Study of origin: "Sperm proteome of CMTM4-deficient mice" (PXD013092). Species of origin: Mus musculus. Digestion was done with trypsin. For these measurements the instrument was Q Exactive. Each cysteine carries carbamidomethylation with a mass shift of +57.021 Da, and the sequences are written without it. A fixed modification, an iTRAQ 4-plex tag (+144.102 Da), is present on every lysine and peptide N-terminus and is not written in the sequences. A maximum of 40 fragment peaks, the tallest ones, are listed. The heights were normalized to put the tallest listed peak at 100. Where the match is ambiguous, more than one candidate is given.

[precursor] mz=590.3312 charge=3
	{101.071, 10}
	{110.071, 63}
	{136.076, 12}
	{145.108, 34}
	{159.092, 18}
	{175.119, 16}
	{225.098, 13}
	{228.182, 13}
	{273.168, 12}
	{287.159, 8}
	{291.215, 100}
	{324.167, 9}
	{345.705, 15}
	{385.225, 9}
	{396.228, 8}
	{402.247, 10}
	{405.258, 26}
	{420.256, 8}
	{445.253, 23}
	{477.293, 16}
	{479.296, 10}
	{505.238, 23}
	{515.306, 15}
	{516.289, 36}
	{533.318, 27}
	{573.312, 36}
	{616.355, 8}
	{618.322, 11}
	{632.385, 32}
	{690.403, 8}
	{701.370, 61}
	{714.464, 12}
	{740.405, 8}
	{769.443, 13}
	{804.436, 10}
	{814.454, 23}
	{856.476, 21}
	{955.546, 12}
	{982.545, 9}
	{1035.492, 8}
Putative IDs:
- QTAQQIVSHVQNK - 90%
Modified residues: only the fixed ones
Elemental formula: C70[13C]6H129N23[15N]2O23
Monoisotopic mass: 1767.9835 Da
Mass error: -6.6 ppm
Intensity explained: 73%
Organism: Mus musculus
Order not fixed by the main ion series: T2-A3
Labelled peaks:
immonium Q 101.071
immonium H 110.071
cleaved tag 145.108
int. SH 225.098
b1 273.168
y1 291.215
int. VSH 324.167
y5(2+) 385.225
y2 405.258
b3 445.253
y3-18 515.306
y3-17 516.289
y3 533.318
b4 573.312
y4 632.385
b5 701.370
y12-17(2+) 740.405
y5 769.443
b6 814.454
y6 856.476
y7 955.546
b8-18 982.545